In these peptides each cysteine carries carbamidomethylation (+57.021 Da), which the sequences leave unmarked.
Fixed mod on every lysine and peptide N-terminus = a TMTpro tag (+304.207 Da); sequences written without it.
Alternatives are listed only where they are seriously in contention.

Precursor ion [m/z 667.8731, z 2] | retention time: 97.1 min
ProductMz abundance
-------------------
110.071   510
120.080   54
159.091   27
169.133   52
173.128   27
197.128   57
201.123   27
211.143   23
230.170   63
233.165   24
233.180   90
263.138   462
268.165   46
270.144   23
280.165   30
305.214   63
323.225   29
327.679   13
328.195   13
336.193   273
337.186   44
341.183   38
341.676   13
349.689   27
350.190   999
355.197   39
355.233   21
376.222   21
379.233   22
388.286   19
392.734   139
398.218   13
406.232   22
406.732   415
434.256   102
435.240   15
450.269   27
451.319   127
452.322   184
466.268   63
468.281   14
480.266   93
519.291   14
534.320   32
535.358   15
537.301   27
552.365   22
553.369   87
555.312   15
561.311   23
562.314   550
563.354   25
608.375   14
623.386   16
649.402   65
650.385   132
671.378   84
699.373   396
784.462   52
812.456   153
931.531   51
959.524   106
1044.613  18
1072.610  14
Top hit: EQHLFLPF - 0.95
PTMs: only the fixed ones
Formula: C59[13C]7H96N12[15N]2O15
Theoretical neutral mass: 1333.7355 Da
Precursor mass error: -2.9 ppm
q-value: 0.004
Protein match: Apolipoprotein B-100 (APOB, P04114)
Measured neutral mass: 1333.732 Da
Residues the ladder does not order: P7-F8
Peak assignments: y2 at 263.138, y3 at 376.222, b1 at 434.256, b2 at 562.314, b3 at 699.373, b4 at 812.456, b4++ at 406.732, b5 at 959.524, b5++ at 480.266, b6 at 1072.610, b4-NH3++ at 398.218, a2 at 534.320, a3 at 671.378, a4 at 784.462, a5 at 931.531, a6 at 1044.613, internal LP at 211.143, imm(H) at 110.071, imm(F) at 120.080, intact tag at 305.214

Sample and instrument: The sample originates from Homo sapiens. For digestion, trypsin was used. Note that the data were acquired on Orbitrap Exploris 480 with HCD fragmentation.